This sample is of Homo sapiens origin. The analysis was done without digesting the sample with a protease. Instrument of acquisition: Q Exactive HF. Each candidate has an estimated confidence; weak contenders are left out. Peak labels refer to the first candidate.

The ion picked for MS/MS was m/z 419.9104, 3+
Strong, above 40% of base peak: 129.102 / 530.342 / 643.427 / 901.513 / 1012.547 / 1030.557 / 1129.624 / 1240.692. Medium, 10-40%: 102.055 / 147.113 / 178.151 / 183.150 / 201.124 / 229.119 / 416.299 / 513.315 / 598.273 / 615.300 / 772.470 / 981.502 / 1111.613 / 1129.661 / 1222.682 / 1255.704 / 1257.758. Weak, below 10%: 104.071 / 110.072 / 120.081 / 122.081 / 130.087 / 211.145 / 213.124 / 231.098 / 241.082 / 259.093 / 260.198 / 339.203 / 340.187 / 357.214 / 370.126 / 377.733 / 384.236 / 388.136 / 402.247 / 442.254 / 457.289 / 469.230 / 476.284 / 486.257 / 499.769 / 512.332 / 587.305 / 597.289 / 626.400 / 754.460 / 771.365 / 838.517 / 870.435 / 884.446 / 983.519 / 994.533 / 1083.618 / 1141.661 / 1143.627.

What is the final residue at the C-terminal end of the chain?
Lysine, written K.

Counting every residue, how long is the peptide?
Length: 10 residues.

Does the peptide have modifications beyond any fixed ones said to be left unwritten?
No modification to report.

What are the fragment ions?
mz,ion
147.113,y1
260.198,y2
416.299,y3
530.342,y4
643.427,y5
772.470,y6
901.513,y7
1030.557,y8
1129.624,y9
357.214,b3
486.257,b4
615.300,b5
499.769,b8++
1111.613,b9
129.102,y1-H2O
130.087,y1-NH3
512.332,y4-H2O
513.315,y4-NH3
626.400,y5-NH3
754.460,y6-H2O
377.733,y6-H2O++
442.254,y7-H2O++
1012.547,y8-H2O
211.145,b2-NH3
339.203,b3-H2O
340.187,b3-NH3
469.230,b4-NH3
597.289,b5-H2O
598.273,b5-NH3
981.502,b8-NH3
587.305,a5
1083.618,a9
201.124,internal VE-CO
229.119,internal VE
231.098,internal EE-CO
241.082,internal EE-H2O
259.093,internal EE
370.126,internal EEE-H2O
384.236,internal LNR
388.136,internal EEE
102.055,immonium E

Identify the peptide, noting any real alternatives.
KVEEELNRLK
Chance of being right: 0.99

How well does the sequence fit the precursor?
A theoretical m/z of 419.9102 puts the error at +0.4 ppm.

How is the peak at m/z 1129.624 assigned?
m/z 1129.624 is y9: the last 9 residues (VEEELNRLK), charge 1+.

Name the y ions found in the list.
y1, y2, y3, y4, y5, y6, y7, y8 and y9.

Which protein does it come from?
Desmoplakin (DSP, P15924), residues 1572 to 1581.